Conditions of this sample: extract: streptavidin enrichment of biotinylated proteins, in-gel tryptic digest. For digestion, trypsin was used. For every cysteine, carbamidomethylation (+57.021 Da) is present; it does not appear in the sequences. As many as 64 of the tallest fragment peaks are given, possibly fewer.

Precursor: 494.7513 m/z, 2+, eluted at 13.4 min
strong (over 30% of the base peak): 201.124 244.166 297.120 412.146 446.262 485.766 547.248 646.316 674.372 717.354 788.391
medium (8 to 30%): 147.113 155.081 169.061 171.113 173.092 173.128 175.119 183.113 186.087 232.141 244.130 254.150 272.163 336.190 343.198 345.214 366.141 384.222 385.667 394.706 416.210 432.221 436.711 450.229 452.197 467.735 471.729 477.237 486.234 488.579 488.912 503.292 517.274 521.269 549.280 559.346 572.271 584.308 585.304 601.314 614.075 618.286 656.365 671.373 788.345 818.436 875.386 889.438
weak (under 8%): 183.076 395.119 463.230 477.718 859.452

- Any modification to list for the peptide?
  Nope.

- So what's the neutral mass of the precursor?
  987.488 Da [(m/z − 1.00728) × 2].

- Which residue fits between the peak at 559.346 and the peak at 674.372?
  The gap is 115.026, which matches aspartate (D), residue mass 115.027.

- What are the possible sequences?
  EGQDLTTPK
Confidence in the match: 0.99

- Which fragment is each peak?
  147.11 y1+; 169.06 b2-H2O+; 244.17 y2+; 297.12 b3-H2O+; 345.21 y3+; 412.15 b4-H2O+; 446.26 y4+; 486.23 precursor-NH3++; 559.35 y5+; 656.37 y6-H2O+; 674.37 y6+; 859.45 y8+
Looks chimeric with: VTAAVDAEGR (2+), giving 175.12 y1+; 201.12 b2+; 232.14 y2+; 272.16 b3+; 343.20 b4+; 432.22 y4+; 547.25 y5+; 646.32 y6+; 717.35 y7+; 788.39 y8+; 889.44 y9+